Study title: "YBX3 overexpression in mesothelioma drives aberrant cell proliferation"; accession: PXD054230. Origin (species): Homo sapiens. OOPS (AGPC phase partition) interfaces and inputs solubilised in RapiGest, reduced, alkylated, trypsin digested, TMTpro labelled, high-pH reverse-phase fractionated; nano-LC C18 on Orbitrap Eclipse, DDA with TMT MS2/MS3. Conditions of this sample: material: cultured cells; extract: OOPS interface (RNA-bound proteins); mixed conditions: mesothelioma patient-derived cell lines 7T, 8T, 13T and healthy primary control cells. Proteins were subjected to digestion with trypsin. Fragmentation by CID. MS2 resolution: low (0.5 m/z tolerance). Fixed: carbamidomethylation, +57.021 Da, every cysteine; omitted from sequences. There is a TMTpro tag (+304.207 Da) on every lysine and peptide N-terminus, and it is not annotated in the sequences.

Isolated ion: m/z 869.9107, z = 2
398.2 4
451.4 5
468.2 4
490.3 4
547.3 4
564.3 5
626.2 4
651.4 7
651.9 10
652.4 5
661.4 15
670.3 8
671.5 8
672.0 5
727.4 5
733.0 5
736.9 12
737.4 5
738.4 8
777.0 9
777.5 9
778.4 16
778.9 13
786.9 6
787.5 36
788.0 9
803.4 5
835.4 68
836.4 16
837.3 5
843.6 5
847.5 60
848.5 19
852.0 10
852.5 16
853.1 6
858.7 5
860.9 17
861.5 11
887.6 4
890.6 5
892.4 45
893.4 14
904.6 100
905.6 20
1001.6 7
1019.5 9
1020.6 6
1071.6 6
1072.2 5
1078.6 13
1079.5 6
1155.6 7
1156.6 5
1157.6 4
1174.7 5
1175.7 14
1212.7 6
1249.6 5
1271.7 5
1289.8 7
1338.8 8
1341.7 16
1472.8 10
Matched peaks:
mz,ion
904.6,b6
835.4,y8
847.5,b5
892.4,y9
905.6,b6 13C
848.5,b5 13C
860.9,parent-18^2
836.4,y8 13C
1341.7,b11
661.4,b4
893.4,y9 13C
1078.6,y10
1472.8,b12
738.4,y7
1155.6,b9
1001.6,b7
1212.7,b10
1079.5,y10 13C
1249.6,y12
1174.7,y11-18
1156.6,b9 13C
490.3,b2
547.3,b3
887.6,b6-17
398.2,y3
First choice: GQGNWGPPGGEMTF (prob. 99%)
Calculated monoisotopic mass: 1737.8105 Da
Precursor mass error: -2.1 ppm
Intensity explained: 60%
Bond coverage: 10 of 13
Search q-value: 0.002
Protein: Far upstream element-binding protein 2 (KHSRP, Q92945)
Location: 416-429
Taxon: Homo sapiens
Observed mass: 1737.807 Da
Stretches of unproven order: G1-Q2, P8-G9, T13-F14